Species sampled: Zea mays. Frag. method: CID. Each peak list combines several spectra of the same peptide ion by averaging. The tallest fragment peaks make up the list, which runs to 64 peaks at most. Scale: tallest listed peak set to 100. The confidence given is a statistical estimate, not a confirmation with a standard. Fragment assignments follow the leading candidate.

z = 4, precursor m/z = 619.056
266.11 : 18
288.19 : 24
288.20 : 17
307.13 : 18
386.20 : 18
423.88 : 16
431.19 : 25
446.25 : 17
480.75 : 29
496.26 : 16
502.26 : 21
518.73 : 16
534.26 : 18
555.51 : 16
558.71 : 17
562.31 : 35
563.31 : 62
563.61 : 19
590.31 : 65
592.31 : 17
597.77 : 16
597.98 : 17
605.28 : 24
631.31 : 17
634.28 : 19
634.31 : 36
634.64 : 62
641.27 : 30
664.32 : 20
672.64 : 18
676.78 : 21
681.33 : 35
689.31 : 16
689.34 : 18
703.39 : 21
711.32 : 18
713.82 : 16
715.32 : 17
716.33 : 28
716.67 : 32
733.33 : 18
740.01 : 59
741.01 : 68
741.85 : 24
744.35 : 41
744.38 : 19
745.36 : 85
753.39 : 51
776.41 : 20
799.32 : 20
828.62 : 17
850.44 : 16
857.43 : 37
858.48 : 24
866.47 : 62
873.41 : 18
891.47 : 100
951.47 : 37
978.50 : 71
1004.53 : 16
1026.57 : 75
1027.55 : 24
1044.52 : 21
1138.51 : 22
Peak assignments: y2 +C(+57.02)K 307.13, y5 +LGL 590.31, y6 +Y 753.39, y7 +L 866.47, y8(2+) +H 502.26, y13(2+) 776.41, y14(3+) +H 563.61, y16(3+) +PD 634.31, y17(3+) +D 672.64, y18(3+) +M 716.33, y19(3+) +A 740.01, int(LAMD) 431.19, y16(3+) M+1 634.64, y18(3+) M+1 716.67
Proposed peptide: AALAMDPDHTAYNVHLYLGLC(+57.02)K
Certainty: very high, 99%
Not ruled out: none
PTMs: carbamidomethylation on C21; Elemental formula: C110H169N29O32S2; Calculated monoisotopic mass: 2472.1930 Da; Intensity explained: 27%; Backbone bonds with an ion: 11 of 21; Order not shown by the fragments: A1-L3, P7-D8, T10-V14, L18-L20, C21-K22